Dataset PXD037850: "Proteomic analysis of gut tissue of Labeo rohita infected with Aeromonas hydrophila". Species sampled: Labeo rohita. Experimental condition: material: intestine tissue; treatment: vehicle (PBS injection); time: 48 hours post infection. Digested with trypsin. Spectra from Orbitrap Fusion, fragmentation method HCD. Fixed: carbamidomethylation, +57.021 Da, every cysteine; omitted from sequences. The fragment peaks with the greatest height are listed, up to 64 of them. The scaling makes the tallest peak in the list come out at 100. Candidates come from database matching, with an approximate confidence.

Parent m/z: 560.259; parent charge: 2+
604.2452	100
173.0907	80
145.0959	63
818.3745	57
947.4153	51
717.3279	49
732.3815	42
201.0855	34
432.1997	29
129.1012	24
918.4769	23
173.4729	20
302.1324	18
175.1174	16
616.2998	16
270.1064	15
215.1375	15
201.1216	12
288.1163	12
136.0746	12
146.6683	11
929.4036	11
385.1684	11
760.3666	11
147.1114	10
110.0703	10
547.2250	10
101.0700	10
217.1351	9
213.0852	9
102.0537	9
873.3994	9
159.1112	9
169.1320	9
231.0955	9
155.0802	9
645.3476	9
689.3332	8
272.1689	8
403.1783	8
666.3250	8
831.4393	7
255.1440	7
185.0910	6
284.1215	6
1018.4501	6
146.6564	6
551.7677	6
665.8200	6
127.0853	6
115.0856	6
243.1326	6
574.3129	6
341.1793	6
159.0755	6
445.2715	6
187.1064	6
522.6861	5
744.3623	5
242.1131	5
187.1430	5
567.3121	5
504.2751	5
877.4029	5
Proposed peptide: TAETLGDCPR, 0.99
Modifications: only the fixed ones; Elemental formula: C44H74N14O18S; Monoisotopic mass: 1118.5026 Da; Explained intensity: 61%; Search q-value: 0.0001; Protein match: Smoothelin-like protein (ROHU_024260, A0A498MJ23); Taxon: Labeo rohita; Measured neutral mass: 1118.503 Da
Explained peaks:
m/z 102.0537: immonium E
m/z 145.0959: a2
m/z 155.0802: b2-H2O
m/z 173.0907: b2
m/z 175.1174: y1
m/z 187.1430: int. TL-CO
m/z 201.0855: int. AE
m/z 213.0852: int. ET-H2O
m/z 215.1375: int. TL
m/z 231.0955: int. ET
m/z 255.1440: y2-NH3
m/z 272.1689: y2
m/z 284.1215: b3-H2O
m/z 302.1324: b3
m/z 385.1684: b4-H2O
m/z 403.1783: b4
m/z 432.1997: y3
m/z 547.2250: y4
m/z 604.2452: y5
m/z 717.3279: y6
m/z 818.3745: y7
m/z 929.4036: y8-H2O
m/z 947.4153: y8
m/z 1018.4501: y9